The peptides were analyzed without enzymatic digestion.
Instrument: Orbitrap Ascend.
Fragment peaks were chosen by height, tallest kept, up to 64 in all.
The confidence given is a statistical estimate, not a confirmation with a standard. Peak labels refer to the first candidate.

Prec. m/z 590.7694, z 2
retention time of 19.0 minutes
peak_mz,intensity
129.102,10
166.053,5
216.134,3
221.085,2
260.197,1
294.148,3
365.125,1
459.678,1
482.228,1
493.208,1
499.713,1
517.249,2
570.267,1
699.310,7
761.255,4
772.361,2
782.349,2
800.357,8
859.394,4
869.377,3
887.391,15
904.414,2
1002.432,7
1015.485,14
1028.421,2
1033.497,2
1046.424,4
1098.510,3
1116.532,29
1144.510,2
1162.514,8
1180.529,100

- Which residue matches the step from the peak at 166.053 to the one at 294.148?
  A gap of 128.095 fits lysine (K), residue mass 128.095.

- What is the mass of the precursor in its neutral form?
  (m/z − 1.00728) × 2 = 1179.524 Da.

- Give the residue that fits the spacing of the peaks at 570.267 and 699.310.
  The separation is 129.043, consistent with glutamate (E) at residue mass 129.043.

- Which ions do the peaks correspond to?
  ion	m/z
y1	166.053
y2	294.148
y4	482.228
b4	570.267
b5	699.310
b6	800.357
b7	887.391
b8	1015.485
b6-H2O	782.349
b7-H2O	869.377
a6	772.361
a7	859.394
prec	1180.529

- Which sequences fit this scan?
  {"RSYYETSKM[Oxidation]": "very high, 99%"}

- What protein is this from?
  Melanoma-associated antigen D2 (MAGED2, Q9UNF1), residues 446 to 454.

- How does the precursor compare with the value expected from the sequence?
  The theoretical value, m/z 590.7688, yields a relative error of +1.0 ppm.

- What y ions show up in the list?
  y1, y2 and y4.